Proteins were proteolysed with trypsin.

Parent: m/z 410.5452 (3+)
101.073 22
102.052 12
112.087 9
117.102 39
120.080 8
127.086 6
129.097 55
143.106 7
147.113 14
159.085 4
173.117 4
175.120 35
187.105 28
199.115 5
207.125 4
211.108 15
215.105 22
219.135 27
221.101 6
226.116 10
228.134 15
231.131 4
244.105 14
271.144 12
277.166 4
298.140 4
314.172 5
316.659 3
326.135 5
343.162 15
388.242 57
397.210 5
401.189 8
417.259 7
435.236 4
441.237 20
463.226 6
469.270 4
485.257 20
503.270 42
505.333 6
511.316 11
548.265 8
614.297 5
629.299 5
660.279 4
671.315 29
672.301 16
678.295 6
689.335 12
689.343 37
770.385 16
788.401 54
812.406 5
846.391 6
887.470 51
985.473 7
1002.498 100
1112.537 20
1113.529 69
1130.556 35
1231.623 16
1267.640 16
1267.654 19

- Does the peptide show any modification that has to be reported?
  Yes, the peptide has deamidation on N8.

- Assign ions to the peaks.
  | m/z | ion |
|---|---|
| 175.120 | y1 |
| 388.242 | y3 |
| 503.270 | y4 |
| 316.659 | y5^2 |
| 689.335 | y6 |
| 788.401 | y7 |
| 887.470 | y8 |
| 1002.498 | y9 |
| 1130.556 | y10 |
| 228.134 | b2 |
| 343.162 | b3 |
| 485.257 | y4-H2O |
| 614.297 | y5-H2O |
| 671.315 | y6-H2O |
| 672.301 | y6-NH3 |
| 770.385 | y7-H2O |
| 435.236 | y8-H2O^2 |
| 985.473 | y9-NH3 |
| 1112.537 | y10-H2O |
| 1113.529 | y10-NH3 |
| 211.108 | b2-NH3 |
| 326.135 | b3-NH3 |
| 215.105 | internal-DV |
| 314.172 | internal-DVV |
| 112.087 | immonium R-NH3 |

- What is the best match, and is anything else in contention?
  VQDVVGEN[+0.9840]GRR (near certain)

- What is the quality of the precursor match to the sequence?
  With a calculated m/z of 410.5459, the error comes to -1.8 ppm.